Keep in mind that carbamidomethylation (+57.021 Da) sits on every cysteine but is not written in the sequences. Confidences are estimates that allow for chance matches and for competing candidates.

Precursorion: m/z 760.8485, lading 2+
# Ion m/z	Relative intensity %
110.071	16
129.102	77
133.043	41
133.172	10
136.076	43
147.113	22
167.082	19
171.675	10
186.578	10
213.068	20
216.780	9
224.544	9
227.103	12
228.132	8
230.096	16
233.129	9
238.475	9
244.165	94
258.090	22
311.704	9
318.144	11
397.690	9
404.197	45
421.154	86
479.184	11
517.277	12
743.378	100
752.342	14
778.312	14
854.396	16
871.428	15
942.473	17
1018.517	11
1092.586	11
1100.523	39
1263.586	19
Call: CPYGTAQPEICPK
Probability: 0.99
Chemical formula: C65H101N17O21S2 | Mass error: +1.7 ppm | Matched intensity: 80% | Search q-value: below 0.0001 | Protein match: TNFR-Cys domain-containing protein (TRIADDRAFT_51343, B3RIJ8) | Location: 1825-1837 | Precursor neutral mass: 1519.682 Da
Assigned peaks:
- y1-H2O, 129.102
- a1, 133.043
- imm(Y), 136.076
- y1, 147.113
- int PE, 227.103
- a2, 230.096
- y2, 244.165
- b2, 258.090
- int PYG, 318.144
- y3, 404.197
- b3, 421.154
- y4, 517.277
- y6, 743.378
- p-NH3++, 752.342
- b7, 778.312
- y7-NH3, 854.396
- y7, 871.428
- y8, 942.473
- y10, 1100.523
- y11, 1263.586

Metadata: The specimen is from Trichoplax sp. H2. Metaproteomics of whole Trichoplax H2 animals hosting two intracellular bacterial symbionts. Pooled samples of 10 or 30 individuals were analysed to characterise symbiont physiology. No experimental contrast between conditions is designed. Sample conditions: material: whole animals. Digest: trypsin. Instrument = Q Exactive; fragmentation = HCD.